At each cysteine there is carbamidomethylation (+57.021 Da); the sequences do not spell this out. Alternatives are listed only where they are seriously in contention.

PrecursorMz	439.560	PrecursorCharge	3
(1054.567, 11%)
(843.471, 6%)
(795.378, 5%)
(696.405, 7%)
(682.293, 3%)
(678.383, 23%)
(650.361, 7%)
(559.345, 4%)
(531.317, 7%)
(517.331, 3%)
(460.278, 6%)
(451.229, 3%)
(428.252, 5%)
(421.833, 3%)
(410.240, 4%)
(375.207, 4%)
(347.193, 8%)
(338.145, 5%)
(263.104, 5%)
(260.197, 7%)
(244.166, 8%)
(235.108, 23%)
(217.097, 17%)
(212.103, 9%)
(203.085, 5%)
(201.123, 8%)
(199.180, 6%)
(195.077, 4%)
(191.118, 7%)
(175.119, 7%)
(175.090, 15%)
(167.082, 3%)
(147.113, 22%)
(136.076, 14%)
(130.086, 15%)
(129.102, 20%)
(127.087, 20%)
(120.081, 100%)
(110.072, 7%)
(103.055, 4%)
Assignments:
m/z 147.113: y1 +K
m/z 260.197: y2 +L
m/z 559.345: y5 +DAL
m/z 696.405: y6 +H
m/z 843.471: y7 +F
m/z 1054.567: y9 +PN
m/z 263.104: b2 +FD
m/z 129.102: y1-18
m/z 130.086: y1-17
m/z 235.108: a2
m/z 212.103: PN internal
m/z 682.293: PNFHDA internal
m/z 110.072: Imm-H
m/z 120.081: Imm-F
Proposed sequence: FDPNFHDALLK, near certain, 99%
Mods: none | Matched intensity: 54% | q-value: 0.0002 | From protein: GrpE protein homolog (Tb06.4M18.480, Q584T9) | Order not fixed by the main ion series: F1-D2, P3-N4, D7-L9

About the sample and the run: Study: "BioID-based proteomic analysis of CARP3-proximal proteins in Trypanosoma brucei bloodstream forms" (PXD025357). The sample originates from Trypanosoma brucei. Experimental condition: material: cells; time: bloodstream form. The peptides result from digestion with trypsin. The instrument used was Q Exactive. Note that fragments of known charge are reported as if singly charged.